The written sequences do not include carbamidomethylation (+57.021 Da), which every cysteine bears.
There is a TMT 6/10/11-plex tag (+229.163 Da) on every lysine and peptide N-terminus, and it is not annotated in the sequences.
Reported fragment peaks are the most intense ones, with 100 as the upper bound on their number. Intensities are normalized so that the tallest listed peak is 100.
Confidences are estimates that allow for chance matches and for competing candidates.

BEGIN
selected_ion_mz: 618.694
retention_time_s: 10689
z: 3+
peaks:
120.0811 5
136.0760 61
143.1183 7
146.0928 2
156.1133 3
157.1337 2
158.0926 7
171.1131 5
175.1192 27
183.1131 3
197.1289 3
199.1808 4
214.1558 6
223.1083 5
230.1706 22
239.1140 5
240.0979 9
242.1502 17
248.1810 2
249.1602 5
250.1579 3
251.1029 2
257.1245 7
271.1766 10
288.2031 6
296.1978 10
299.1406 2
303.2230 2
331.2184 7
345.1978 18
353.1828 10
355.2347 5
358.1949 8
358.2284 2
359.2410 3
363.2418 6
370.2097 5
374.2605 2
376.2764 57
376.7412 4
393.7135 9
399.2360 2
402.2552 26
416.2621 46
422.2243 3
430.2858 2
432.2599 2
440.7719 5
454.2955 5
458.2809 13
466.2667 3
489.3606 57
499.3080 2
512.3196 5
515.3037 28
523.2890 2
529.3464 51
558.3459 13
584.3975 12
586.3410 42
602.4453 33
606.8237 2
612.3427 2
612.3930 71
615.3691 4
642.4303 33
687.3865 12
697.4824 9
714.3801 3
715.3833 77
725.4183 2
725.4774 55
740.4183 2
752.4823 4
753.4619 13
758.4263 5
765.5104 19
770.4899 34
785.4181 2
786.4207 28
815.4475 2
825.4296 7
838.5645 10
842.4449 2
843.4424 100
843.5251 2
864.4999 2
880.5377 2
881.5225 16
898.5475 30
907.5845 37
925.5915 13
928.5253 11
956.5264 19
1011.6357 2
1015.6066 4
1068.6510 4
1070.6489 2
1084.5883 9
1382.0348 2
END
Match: DLGAEAGLQQLLGALR
How sure: 0.99
Lower-ranked matches: none
Modifications: only the fixed ones
Molecular formula: C78[13C]4H141N22[15N]O25
Monoisotopic mass: 1853.0574 Da
Cleavages seen: 15 of 15
Organism: Homo sapiens
Peak identities:
- 175.1192: y1
- 288.2031: y2
- 359.2410: y3
- 416.2621: y4
- 529.3464: y5
- 642.4303: y6
- 770.4899: y7
- 898.5475: y8
- 1011.6357: y9
- 1068.6510: y10
- 466.2667: y14 3+
- 345.1978: b1
- 458.2809: b2
- 515.3037: b3
- 586.3410: b4
- 715.3833: b5
- 786.4207: b6
- 843.4424: b7
- 956.5264: b8
- 1084.5883: b9
- 158.0926: y1-NH3
- 271.1766: y2-NH3
- 399.2360: y4-NH3
- 512.3196: y5-NH3
- 753.4619: y7-NH3
- 881.5225: y8-NH3
- 825.4296: b7-H2O
- 430.2858: a2
- 558.3459: a4
- 687.3865: a5
- 758.4263: a6
- 815.4475: a7
- 928.5253: a8
- 143.1183: internal LG-CO
- 171.1131: internal LG
- 214.1558: internal LQ-CO
- 242.1502: internal LQ
- 257.1245: internal QQ
- 355.2347: internal QLL
- 370.2097: internal LQQ
- 230.1706: cleaved tag

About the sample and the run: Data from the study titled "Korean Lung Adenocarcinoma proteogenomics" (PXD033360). The origin of the sample is Homo sapiens. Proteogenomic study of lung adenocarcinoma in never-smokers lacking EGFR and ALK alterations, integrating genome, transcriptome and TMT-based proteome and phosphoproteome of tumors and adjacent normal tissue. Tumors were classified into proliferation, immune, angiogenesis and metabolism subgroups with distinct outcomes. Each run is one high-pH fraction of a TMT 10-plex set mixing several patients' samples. Conditions of this sample: material: lung tissue; clinical group: never-smoker lung adenocarcinoma without EGFR or ALK alteration; extract: tryptic peptides, high-pH reversed-phase fraction, global proteome; fraction: 11. Enzymatic digestion was performed using trypsin. Fragmentation was carried out by HCD, with Q Exactive as the instrument.